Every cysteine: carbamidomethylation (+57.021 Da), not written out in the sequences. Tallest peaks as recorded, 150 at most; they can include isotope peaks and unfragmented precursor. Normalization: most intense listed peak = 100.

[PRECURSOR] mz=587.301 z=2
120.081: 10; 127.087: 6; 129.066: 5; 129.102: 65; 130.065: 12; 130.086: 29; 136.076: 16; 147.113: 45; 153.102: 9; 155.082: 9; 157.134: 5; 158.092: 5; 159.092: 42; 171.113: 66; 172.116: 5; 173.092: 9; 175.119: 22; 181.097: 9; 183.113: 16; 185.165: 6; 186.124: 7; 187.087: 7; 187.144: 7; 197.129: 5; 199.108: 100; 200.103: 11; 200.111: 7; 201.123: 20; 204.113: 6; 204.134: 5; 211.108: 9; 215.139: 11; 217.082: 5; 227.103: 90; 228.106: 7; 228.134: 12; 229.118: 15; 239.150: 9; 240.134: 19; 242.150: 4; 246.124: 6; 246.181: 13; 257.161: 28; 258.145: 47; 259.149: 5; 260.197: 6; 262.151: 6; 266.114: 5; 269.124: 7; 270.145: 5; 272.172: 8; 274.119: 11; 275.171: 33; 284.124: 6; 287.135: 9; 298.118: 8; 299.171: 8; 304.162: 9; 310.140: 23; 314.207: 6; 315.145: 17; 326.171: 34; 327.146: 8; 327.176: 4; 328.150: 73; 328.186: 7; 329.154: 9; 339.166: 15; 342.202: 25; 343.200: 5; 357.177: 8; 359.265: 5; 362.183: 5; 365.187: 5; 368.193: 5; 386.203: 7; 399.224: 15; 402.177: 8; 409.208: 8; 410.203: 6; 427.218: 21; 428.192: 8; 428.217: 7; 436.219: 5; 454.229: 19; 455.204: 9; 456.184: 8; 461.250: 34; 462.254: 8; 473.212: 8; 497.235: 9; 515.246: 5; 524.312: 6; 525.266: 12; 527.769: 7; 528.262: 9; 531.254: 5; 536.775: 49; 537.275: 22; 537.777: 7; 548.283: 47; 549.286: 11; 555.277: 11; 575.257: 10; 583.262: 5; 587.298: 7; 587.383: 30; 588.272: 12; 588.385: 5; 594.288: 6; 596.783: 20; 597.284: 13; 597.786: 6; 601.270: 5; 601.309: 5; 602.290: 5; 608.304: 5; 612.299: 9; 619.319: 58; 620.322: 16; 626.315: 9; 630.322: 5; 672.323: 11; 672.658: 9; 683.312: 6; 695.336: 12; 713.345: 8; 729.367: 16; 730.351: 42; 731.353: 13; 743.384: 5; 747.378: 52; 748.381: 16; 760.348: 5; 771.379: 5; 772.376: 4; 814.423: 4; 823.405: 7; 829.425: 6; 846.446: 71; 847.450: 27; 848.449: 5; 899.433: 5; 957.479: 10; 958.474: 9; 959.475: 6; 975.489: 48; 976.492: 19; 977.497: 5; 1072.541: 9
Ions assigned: y1-H2O at 129.102, y1-NH3 at 130.086, y1 at 147.113, immonium W at 159.092, a2 at 171.113, a2 13C at 172.116, b2-H2O at 181.097, b2 at 199.108, internal QA at 200.103, b2 13C at 200.111, internal EV-CO at 201.123, internal EV-H2O at 211.108, internal PE at 227.103, internal PE 13C at 228.106, internal VQ at 228.134, internal EV at 229.118, internal SW-CO at 246.124, y2-H2O at 257.161, y2-NH3 at 258.145, y2-NH3 13C at 259.149, internal QAS-H2O at 269.124, internal SW at 274.119, y2 at 275.171, internal QAS at 287.135, internal VQA at 299.171, b3-H2O at 310.140, internal WQ at 315.145, internal PEV at 326.171, internal PEV 13C at 327.176, b3 at 328.150, b3 13C at 329.154, internal EVQ-H2O at 339.166, internal EVQ at 357.177, y6-H2O^2 at 365.187, internal VQAS at 386.203, a4 at 399.224, internal SWQ at 402.177, b4-H2O at 409.208, b4 at 427.218, internal EVQA at 428.217, internal PEVQ at 454.229, y3 at 461.250, y3 13C at 462.254, internal QASW at 473.212, internal PEVQA at 525.266, y9-H2O^2 at 527.769, y9-NH3^2 at 528.262, y4-NH3 at 531.254, y9^2 at 536.775, y9^2 13C at 537.275, y9^2 13C2 at 537.777, y4 at 548.283, y4 13C at 549.286, b5 at 555.277, parent^2 at 587.298, y5-H2O at 601.309, y5-NH3 at 602.290, b6-H2O at 608.304, internal PEVQAS at 612.299, y5 at 619.319, y5 13C at 620.322, b6 at 626.315, b7-H2O at 695.336, b7 at 713.345, y6-H2O at 729.367, y6-NH3 at 730.351, y6-NH3 13C at 731.353, y6 at 747.378, y6 13C at 748.381, y7-NH3 at 829.425, y7 at 846.446, y7 13C at 847.450, y7 13C2 at 848.449, b8 at 899.433, y8-H2O at 957.479, y8-H2O 13C at 958.474, y8-H2O 13C2 at 959.475, y8 at 975.489, y8 13C at 976.492, y8 13C2 at 977.497, y9 at 1072.541
Call: TPEVQASWQK 0.99
Theoretical neutral mass: 1172.5826 Da; Bonds covered: 9 of 9; Neutral mass: 1172.587 Da

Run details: Source species: Homo sapiens. Recorded for this sample: clinical group: histologically normal; time: fetal; material: liver; extract: basic reversed-phase peptide fractionation; method: basic reversed-phase fractionation, LTQ Orbitrap Elite; fraction: 35. These are HCD spectra.